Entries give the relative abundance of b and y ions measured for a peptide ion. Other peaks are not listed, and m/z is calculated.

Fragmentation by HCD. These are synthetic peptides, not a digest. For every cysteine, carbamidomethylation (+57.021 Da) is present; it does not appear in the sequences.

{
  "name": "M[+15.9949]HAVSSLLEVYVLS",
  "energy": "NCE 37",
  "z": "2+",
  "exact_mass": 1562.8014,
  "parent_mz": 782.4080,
  "mz": [110.071, 219.134, 285.102, 356.139, 371.681, 428.223, 455.207, 492.745, 542.239, 629.271, 742.355, 855.439, 984.482, 1083.550, 1246.614],
  "intensity": [2, 10, 16, 20, 9, 20, 21, 18, 9, 9, 58, 40, 100, 28, 4],
  "ion": ["imm(H)", "y2+", "b2+", "b3+", "b7++", "b8++", "b4+", "b9++", "b5+", "b6+", "b7+", "b8+", "b9+", "b10+", "b11+"]
}

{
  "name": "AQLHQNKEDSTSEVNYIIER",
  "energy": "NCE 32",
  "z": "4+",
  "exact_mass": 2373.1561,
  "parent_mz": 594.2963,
  "mz": [175.119, 200.103, 304.162, 417.246, 450.246, 518.277, 530.330, 532.760, 561.793, 578.305, 615.618, 626.799, 670.315, 693.393, 734.837, 784.371, 807.436, 841.392, 841.915, 922.924, 1064.512, 1252.592],
  "intensity": [31, 12, 12, 100, 6, 7, 62, 7, 4, 15, 4, 9, 11, 38, 34, 14, 35, 25, 16, 5, 5, 4],
  "ion": ["y1+", "b2+", "y2+", "y3+", "b4+", "y8++", "y4+", "b9++", "y9++", "b5+", "b16+++", "b11++", "b12++", "y5+", "b13++", "b14++", "y6+", "b15++", "y14++", "b16++", "b9+", "b11+"]
}

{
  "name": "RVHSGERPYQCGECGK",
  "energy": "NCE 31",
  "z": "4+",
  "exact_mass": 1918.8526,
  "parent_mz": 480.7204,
  "mz": [147.113, 197.121, 204.134, 240.638, 256.177, 355.633, 361.521, 364.165, 393.236, 404.207, 457.551, 493.208, 541.778, 550.229, 605.807, 692.293, 710.260, 714.333, 720.803, 764.319, 778.855],
  "intensity": [32, 70, 32, 25, 26, 10, 15, 62, 59, 39, 14, 17, 46, 65, 77, 12, 74, 17, 60, 100, 44],
  "ion": ["y1+", "b3++", "y2+", "b4++", "b2+", "y6++", "b9+++", "y3+", "b3+", "b10+++", "b11+++", "y4+", "b9++", "y5+", "b10++", "y11++", "y6+", "b12++", "y12++", "y13++", "b13++"]
}

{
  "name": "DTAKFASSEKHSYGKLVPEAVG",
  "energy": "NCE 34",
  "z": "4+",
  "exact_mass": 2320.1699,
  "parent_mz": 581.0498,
  "mz": [175.108, 217.082, 288.119, 416.214, 472.240, 505.272, 546.602, 563.282, 584.297, 601.794, 617.320, 634.320, 645.310, 692.685, 716.364, 721.352, 726.841, 819.400, 875.942, 925.476, 937.426, 1065.521],
  "intensity": [100, 37, 10, 23, 10, 10, 11, 46, 15, 11, 22, 36, 40, 19, 66, 19, 12, 31, 34, 53, 11, 18],
  "ion": ["y2+", "b2+", "b3+", "b4+", "y5+", "y14+++", "b15+++", "b5+", "b16+++", "b11++", "b17+++", "b6+", "b12++", "b19+++", "b20+++", "b7+", "b13++", "b15++", "b16++", "b17++", "b9+", "b10+"]
}

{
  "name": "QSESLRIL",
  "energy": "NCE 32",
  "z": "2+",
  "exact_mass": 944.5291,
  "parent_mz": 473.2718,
  "mz": [132.102, 216.098, 245.186, 257.689, 301.205, 345.140, 351.182, 401.287, 407.725, 514.371, 601.403, 701.358, 730.446, 817.478],
  "intensity": [14, 8, 8, 1, 2, 2, 5, 50, 28, 40, 100, 1, 62, 36],
  "ion": ["y1+", "b2+", "y2+", "y4++", "y5++", "b3+", "b6++", "y3+", "b7++", "y4+", "y5+", "b6+", "y6+", "y7+"]
}

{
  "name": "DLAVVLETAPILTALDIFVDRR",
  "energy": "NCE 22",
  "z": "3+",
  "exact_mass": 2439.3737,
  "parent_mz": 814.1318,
  "mz": [175.119, 229.118, 300.155, 331.220, 399.224, 498.292, 611.376, 740.419, 764.946, 800.464, 805.468, 850.988, 915.510, 972.052, 1021.586, 1071.120, 1106.639],
  "intensity": [7, 14, 62, 3, 50, 37, 11, 5, 13, 26, 28, 17, 29, 100, 91, 14, 6],
  "ion": ["y1+", "b2+", "b3+", "y2+", "b4+", "b5+", "b6+", "b7+", "y13++", "y14++", "y6+", "y15++", "y16++", "y17++", "y18++", "y19++", "y20++"]
}